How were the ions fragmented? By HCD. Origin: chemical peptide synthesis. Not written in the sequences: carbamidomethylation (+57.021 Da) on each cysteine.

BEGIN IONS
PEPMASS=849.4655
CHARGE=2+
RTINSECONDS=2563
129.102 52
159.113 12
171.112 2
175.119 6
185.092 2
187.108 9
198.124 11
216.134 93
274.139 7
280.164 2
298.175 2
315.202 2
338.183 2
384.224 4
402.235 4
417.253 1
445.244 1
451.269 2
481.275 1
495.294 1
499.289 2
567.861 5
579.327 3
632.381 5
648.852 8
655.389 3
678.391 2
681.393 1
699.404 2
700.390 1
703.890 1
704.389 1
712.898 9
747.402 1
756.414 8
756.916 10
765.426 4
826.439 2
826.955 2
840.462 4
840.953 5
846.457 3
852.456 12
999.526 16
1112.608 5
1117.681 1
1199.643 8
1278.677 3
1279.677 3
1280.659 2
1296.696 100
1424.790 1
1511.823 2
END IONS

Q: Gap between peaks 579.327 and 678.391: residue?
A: The difference is 99.064, which corresponds to valine (V), residue mass 99.068.

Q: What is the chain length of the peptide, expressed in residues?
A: Length: 15 residues.

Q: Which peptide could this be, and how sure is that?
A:
#1 SVSKPSLFSSVQLYR: 99%

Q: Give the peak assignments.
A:
y_1	175.119
y_2	338.183
y_3	451.269
y_4	579.327
y_5	678.391
y_6	765.426
y_7	852.456
y_8	999.526
y_9	1112.608
y_10	1199.643
y_11	1296.696
y_11^2	648.852
y_12	1424.790
y_12^2	712.898
y_13	1511.823
y_13^2	756.414
b_2	187.108
b_3	274.139
b_4	402.235
b_5	499.289
b_7	699.404
y_11-18	1278.677
y_11-17	1279.677
y_12-18^2	703.890
y_12-17^2	704.389
b_4-18	384.224
b_5-18	481.275
b_7-18	681.393
a_2	159.113
p-18^2	840.462
p-17^2	840.953
PS internal	185.092
SK-18 internal	198.124
SK internal	216.134
PSL-18 internal	280.164
PSL internal	298.175
VSK internal	315.202
PSLF internal	445.244
y_13^2 M+1	756.916

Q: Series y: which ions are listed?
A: y1, y2, y3, y4, y5, y6, y7, y8, y9, y10, y11, y12 and y13.

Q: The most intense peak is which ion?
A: m/z 1296.696 represents y_11, namely the last 11 residues (PSLFSSVQLYR), charge 1+.